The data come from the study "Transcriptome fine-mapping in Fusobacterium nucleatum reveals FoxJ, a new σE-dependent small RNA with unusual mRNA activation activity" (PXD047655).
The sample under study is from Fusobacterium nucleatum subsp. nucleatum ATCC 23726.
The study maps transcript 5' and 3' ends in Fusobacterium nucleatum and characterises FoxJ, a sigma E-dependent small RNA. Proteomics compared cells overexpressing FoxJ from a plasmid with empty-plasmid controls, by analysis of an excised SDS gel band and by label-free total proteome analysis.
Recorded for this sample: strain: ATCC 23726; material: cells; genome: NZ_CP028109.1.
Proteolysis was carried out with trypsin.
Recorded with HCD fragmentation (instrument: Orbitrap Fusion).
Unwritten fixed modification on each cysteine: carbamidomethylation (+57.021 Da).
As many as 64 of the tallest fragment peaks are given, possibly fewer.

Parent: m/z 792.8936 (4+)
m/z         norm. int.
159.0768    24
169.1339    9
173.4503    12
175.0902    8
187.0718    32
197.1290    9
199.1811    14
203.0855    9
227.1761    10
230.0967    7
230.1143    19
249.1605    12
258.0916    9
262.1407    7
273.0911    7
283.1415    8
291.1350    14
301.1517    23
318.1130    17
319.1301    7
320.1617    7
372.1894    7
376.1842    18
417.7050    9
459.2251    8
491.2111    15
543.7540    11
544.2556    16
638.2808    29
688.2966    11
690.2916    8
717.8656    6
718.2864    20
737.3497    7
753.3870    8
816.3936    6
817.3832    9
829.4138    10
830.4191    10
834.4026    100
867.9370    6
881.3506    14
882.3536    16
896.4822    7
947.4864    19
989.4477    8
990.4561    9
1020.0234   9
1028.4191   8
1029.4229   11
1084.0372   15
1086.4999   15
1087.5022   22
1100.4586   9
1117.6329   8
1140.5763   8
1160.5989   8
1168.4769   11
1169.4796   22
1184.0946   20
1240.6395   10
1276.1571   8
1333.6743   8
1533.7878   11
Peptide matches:
#1 GEMATQALSIMEDRPHQINVLPVFDNDK 99%
Mods: none | Theoretical neutral mass: 3167.5380 Da | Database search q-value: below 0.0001 | Order taken from the database: G1-E2, A4-Q6, M11-D13, R14-I18, N19-V20, D27-K28
Ions assigned:
* 262.1407 = y_2
* 376.1842 = y_3
* 491.2111 = y_4
* 638.2808 = y_5
* 737.3497 = y_6
* 834.4026 = y_7
* 417.7050 = y_7^2+
* 947.4864 = y_8
* 1160.5989 = y_10
* 896.4822 = y_15^2+
* 1084.0372 = y_18^2+
* 1140.5763 = y_19^2+
* 1184.0946 = y_20^2+
* 1240.6395 = y_21^2+
* 1276.1571 = y_22^2+
* 187.0718 = b_2
* 318.1130 = b_3
* 816.3936 = y_7-18
* 817.3832 = y_7-17
* 159.0768 = a_2
* 169.1339 = int PV-28
* 175.0902 = int MA-28
* 197.1290 = int PV
* 203.0855 = int MA
* 230.1143 = int TQ
* 283.1415 = int ATQ-18
* 301.1517 = int ATQ
* 372.1894 = int ATQA
* 459.2251 = int PVFD
* 688.2966 = int PVFDND